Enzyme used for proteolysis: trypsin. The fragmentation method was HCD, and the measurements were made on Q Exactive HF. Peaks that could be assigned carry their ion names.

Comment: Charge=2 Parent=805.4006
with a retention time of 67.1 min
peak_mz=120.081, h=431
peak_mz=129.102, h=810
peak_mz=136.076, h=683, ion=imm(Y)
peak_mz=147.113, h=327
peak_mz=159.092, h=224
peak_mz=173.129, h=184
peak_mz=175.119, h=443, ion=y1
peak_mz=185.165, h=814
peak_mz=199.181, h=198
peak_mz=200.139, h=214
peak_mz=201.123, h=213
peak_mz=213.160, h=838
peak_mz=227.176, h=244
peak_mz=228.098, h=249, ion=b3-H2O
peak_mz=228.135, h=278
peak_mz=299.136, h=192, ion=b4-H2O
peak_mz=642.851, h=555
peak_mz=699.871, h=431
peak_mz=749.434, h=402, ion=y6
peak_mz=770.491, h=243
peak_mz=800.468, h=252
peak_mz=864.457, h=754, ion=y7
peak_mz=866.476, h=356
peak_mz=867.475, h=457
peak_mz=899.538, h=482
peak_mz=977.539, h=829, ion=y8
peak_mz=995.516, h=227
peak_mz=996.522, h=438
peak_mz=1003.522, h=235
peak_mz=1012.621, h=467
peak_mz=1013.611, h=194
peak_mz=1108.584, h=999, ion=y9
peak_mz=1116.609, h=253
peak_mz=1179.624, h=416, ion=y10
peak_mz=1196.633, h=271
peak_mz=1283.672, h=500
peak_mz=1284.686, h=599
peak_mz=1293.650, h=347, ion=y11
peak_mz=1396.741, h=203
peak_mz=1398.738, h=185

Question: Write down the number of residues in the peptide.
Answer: The peptide has 15 residues.

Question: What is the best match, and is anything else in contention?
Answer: ASSANAMIDALNYIR
How sure: secure, 99%

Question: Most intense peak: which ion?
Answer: m/z 1108.584 is assigned as y9, that is, the last 9 residues (MIDALNYIR), charge 1+.

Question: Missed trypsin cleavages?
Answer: No missed sites.

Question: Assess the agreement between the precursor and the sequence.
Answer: The computed m/z is 805.4038; the error is therefore -3.9 ppm.

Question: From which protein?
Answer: 3-oxoacyl-[acyl-carrier-protein] synthase 2 (SAMN05192540_0984, A0A1H4KMM5, Maribacter dokdonensis), residues 166 to 180.